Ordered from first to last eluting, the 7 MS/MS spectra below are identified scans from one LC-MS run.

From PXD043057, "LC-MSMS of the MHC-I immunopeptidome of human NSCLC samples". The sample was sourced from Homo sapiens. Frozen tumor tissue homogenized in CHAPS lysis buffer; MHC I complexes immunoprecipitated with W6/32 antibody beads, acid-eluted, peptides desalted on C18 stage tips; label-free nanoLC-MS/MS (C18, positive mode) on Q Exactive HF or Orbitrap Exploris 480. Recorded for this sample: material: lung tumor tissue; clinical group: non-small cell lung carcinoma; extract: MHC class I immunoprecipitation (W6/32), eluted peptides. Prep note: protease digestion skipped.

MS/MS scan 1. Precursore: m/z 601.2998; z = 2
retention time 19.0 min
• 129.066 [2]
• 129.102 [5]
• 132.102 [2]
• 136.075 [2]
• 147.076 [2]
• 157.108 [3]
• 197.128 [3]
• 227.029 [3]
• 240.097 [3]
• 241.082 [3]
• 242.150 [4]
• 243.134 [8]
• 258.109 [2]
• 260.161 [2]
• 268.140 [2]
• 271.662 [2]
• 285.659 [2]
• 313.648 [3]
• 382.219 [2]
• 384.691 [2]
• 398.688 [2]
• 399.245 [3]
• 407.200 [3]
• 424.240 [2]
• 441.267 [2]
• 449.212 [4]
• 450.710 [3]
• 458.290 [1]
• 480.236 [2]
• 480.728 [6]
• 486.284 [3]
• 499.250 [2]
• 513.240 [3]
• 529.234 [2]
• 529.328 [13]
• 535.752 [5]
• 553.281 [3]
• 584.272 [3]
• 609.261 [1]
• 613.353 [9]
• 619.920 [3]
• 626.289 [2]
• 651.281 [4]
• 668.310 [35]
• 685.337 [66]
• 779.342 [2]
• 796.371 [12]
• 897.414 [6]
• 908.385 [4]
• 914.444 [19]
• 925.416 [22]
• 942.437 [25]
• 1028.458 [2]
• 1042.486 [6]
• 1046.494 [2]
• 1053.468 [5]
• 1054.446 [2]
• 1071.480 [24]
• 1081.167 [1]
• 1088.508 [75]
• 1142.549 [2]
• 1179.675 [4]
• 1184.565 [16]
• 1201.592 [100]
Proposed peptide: RQREDQEQL
Estimated confidence: 99%
Modifications: none
Calculated monoisotopic mass: 1200.5847 Da
Species: Homo sapiens
Order taken from the database: R1-R3
Peaks accounted for: y1 132.102; y2-H2O 242.150; y2-NH3 243.134; y2 260.161; b2-NH3 268.140; b4²⁺ 285.659; b6-NH3²⁺ 398.688; b6²⁺ 407.200; b3-NH3 424.240; b3 441.267; y7-NH3²⁺ 450.710; y4-H2O 499.250; int. QRED 529.234; b8²⁺ 535.752; b4-NH3 553.281; b5-NH3 668.310; b5 685.337; b6-NH3 796.371; a7 914.444; b7-NH3 925.416; b7 942.437; y8-NH3 1028.458; b8-NH3 1053.468; parent 1201.592

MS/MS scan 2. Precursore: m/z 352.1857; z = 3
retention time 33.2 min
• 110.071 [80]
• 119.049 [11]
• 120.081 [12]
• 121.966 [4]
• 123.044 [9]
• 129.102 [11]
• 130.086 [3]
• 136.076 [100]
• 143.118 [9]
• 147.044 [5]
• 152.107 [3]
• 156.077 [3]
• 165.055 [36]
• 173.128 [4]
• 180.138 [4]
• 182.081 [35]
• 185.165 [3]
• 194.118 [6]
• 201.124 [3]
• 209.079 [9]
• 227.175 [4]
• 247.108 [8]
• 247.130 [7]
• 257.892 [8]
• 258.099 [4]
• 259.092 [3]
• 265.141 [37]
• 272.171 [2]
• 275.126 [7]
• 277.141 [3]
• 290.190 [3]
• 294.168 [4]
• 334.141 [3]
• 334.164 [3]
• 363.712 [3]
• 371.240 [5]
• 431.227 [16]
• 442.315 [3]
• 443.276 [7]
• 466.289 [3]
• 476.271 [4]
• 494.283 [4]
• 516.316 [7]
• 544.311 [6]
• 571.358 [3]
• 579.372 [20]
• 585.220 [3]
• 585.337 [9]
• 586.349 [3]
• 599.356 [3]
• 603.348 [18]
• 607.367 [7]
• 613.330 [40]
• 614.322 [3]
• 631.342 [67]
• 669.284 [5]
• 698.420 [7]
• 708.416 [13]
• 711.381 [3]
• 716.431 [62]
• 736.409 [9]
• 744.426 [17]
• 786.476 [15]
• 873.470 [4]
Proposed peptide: HHRISLEY
Estimated confidence: 99%
Modifications: none
Calculated monoisotopic mass: 1053.5356 Da
Species: Homo sapiens
Order taken from the database: none
Peaks accounted for: imm H 110.071; imm Y 136.076; int. IS-CO 173.128; y1 182.081; int. IS 201.124; a2 247.130; b2 275.126; int. HR 294.168; b6-H2O²⁺ 363.712; b3 431.227; int. HRIS 494.283; a4 516.316; b4 544.311; a5 603.348; b5-H2O 613.330; b5-NH3 614.322; b5 631.342; a6 716.431; b6 744.426; b7 873.470

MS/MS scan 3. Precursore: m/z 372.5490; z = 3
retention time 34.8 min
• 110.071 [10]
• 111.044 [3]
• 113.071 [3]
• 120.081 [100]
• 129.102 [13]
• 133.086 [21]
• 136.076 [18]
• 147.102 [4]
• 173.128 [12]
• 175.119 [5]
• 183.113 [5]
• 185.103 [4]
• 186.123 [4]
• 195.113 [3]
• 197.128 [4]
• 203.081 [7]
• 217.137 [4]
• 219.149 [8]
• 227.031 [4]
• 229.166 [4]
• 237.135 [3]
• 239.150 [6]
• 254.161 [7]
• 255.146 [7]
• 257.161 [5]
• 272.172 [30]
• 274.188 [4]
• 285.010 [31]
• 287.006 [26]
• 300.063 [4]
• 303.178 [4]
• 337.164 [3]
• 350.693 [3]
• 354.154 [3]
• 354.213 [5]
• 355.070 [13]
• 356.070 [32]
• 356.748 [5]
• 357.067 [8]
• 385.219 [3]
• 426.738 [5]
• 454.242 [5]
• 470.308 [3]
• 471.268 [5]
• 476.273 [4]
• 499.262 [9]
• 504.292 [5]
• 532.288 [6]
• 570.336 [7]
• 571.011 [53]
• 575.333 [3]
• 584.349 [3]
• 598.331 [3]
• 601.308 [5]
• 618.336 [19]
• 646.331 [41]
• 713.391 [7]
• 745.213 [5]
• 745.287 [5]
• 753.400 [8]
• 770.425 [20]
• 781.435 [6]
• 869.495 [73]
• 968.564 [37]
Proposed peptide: FVRENVPRV
Estimated confidence: 99%
Modifications: none
Calculated monoisotopic mass: 1114.6247 Da
Species: Homo sapiens
Order taken from the database: R8-V9
Peaks accounted for: imm F 120.081; y3²⁺ 186.123; a2 219.149; y2-NH3 257.161; y2 274.188; y3-NH3 354.213; int. VRE 385.219; y7-NH3²⁺ 426.738; y4 470.308; y8-NH3²⁺ 476.273; int. VREN 499.262; a4 504.292; b4 532.288; y5 584.349; a5 618.336; b5 646.331; y6 713.391; y7 869.495; y8 968.564

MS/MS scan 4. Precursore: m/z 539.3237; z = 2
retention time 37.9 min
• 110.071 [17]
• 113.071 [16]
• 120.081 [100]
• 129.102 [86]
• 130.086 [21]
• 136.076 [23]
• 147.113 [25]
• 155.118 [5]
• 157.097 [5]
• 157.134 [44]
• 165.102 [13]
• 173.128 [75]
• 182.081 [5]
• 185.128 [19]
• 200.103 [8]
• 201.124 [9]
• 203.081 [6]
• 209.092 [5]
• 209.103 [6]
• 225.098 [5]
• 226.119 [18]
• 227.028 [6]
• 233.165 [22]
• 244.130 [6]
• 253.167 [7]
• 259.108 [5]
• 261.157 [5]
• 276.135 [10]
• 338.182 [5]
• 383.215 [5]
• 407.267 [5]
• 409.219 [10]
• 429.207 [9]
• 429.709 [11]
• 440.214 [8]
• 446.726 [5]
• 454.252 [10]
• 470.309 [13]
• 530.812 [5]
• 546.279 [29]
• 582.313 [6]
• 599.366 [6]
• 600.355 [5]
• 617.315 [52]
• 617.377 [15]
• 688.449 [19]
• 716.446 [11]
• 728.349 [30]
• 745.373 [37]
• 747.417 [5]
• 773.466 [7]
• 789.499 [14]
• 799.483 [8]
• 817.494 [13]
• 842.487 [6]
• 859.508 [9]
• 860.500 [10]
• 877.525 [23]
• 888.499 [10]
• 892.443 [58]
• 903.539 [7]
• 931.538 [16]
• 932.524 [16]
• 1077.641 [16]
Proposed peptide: TVIRFVTNK
Estimated confidence: 99%
Modifications: none
Calculated monoisotopic mass: 1076.6342 Da
Species: Homo sapiens
Order taken from the database: T1-V2, I3-R4
Peaks accounted for: imm F 120.081; y1-H2O 129.102; y1-NH3 130.086; y1 147.113; a2 173.128; b2 201.124; y2-NH3 244.130; y2 261.157; b4 470.309; parent-NH3²⁺ 530.812; b5-H2O 599.366; b5-NH3 600.355; b5 617.377; a6 688.449; b6 716.446; y6-NH3 747.417; a7 789.499; b7-H2O 799.483; b7 817.494; y7-H2O 859.508; y7-NH3 860.500; y7 877.525; a8 903.539; b8 931.538; parent 1077.641
Apparently also in the isolation window: ALFQAHARY, 2+, precursor 538.79. Ions: y1 182.081; b2 185.128; y2 338.182; y3 409.219; y4 546.279; y5 617.315; y6 745.373; y7 892.443

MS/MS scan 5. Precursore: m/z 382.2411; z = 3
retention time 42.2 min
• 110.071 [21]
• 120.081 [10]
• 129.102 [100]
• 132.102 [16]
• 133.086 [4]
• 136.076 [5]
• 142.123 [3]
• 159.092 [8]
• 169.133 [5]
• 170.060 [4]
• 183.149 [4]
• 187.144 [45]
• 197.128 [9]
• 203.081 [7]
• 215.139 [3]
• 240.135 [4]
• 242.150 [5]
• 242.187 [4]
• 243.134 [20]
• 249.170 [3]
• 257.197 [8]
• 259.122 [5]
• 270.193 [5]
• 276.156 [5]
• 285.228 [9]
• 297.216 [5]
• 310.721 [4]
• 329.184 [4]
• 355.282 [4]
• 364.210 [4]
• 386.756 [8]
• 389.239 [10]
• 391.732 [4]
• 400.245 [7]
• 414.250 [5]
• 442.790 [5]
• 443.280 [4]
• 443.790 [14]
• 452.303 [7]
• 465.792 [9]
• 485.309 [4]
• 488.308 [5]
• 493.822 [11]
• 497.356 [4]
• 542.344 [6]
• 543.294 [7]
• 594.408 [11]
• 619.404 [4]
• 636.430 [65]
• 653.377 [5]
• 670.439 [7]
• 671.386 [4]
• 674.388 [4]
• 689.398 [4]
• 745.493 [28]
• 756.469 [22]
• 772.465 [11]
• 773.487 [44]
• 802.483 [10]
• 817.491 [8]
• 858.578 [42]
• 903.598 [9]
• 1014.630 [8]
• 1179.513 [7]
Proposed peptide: TLKKWVKEL
Estimated confidence: 99%
Modifications: none
Calculated monoisotopic mass: 1143.7016 Da
Species: Homo sapiens
Order taken from the database: T1-L2
Peaks accounted for: y1 132.102; imm W 159.092; a2 187.144; b2-H2O 197.128; b2 215.139; y2-H2O 243.134; y5-NH3²⁺ 329.184; y3 389.239; int. KWV 414.250; b7²⁺ 442.790; y7²⁺ 465.792; y4 488.308; int. KKWV 542.344; int. WVKE 543.294; y5 674.388; b6 756.469; y6 802.483

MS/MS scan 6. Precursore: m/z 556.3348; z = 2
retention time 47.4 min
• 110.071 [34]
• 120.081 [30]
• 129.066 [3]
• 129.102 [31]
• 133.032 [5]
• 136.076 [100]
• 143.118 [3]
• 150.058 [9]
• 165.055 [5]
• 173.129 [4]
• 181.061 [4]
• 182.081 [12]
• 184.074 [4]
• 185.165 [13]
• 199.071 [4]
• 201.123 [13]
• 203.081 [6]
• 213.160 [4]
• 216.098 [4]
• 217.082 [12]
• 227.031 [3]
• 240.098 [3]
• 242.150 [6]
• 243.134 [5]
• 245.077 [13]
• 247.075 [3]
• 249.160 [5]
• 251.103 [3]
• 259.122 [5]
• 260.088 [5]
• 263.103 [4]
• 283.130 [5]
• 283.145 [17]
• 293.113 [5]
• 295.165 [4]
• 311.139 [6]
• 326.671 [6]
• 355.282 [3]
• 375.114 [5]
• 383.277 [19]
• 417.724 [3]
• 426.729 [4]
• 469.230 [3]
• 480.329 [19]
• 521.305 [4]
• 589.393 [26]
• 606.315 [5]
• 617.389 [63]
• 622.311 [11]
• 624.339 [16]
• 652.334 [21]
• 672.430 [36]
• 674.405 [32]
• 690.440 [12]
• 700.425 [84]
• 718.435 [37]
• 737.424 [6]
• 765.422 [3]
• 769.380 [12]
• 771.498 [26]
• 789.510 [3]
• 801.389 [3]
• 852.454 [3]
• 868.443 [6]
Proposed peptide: RILPHTVLY
Estimated confidence: 99%
Modifications: none
Calculated monoisotopic mass: 1110.6550 Da
Species: Homo sapiens
Order taken from the database: R1-L3
Peaks accounted for: imm H 110.071; imm Y 136.076; int. TV-CO 173.129; y1 182.081; int. VL-CO 185.165; int. TV 201.123; int. VL 213.160; y2 295.165; a3 355.282; b3 383.277; b4 480.329; a5 589.393; b5 617.389; a6 690.440; b6-H2O 700.425; b6 718.435

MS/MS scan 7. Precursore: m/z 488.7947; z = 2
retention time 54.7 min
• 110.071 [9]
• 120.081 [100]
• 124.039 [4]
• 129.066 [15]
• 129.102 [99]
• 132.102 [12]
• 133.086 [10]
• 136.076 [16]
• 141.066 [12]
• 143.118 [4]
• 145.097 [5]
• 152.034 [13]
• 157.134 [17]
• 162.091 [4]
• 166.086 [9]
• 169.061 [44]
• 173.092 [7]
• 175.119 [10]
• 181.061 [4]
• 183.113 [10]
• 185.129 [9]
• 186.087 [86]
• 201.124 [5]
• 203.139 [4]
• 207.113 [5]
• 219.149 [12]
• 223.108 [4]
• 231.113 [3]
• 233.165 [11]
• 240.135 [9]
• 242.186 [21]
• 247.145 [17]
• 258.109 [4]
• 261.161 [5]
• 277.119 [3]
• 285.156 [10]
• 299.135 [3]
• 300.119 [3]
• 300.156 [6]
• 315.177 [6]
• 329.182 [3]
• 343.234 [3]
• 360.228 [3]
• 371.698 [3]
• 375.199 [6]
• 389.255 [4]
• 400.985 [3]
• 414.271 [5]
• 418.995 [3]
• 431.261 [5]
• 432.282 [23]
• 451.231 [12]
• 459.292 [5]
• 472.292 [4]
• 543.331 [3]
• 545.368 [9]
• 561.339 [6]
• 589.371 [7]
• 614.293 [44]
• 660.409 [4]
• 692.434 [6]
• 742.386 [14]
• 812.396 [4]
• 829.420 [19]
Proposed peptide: GQVFLKTAL
Estimated confidence: 99%
Modifications: none
Calculated monoisotopic mass: 975.5753 Da
Species: Homo sapiens
Order taken from the database: G1-Q2, K6-T7
Peaks accounted for: imm F 120.081; y1 132.102; b2-NH3 169.061; y2-H2O 185.129; b2 186.087; y2 203.139; b3 285.156; int. LKT 343.234; int. VFL 360.228; int. FLK 389.255; y4-H2O 414.271; y4 432.282; y5 545.368; y6 692.434